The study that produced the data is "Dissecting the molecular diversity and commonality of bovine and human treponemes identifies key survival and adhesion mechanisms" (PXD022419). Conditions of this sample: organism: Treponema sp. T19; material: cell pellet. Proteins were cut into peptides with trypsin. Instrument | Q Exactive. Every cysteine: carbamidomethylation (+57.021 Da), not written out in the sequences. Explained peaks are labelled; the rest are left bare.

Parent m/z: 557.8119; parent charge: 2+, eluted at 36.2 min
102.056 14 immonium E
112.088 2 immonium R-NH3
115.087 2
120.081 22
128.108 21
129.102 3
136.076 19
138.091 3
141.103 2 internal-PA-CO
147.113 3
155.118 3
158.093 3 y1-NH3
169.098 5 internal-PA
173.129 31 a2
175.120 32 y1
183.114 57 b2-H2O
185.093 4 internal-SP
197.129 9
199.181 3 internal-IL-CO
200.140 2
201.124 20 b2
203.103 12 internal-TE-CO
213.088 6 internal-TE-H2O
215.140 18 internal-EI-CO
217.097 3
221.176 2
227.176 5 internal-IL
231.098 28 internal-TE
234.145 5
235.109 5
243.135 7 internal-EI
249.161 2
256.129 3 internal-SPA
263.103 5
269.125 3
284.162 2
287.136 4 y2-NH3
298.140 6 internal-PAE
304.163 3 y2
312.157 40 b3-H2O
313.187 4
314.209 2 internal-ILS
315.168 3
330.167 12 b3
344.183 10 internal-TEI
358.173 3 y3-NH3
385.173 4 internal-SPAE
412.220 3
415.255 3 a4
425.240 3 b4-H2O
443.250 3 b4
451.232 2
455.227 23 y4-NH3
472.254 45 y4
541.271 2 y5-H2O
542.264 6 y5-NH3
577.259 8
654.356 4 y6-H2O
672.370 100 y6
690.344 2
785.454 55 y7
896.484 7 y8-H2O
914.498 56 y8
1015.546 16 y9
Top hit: VTEILSPAER (confidence 99%)
Chemical formula: C48H83N13O17
Calculated mass: 1113.6030 Da
Explained intensity: 83%
Bond coverage: 7 of 9
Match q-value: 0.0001
Measured neutral mass: 1113.609 Da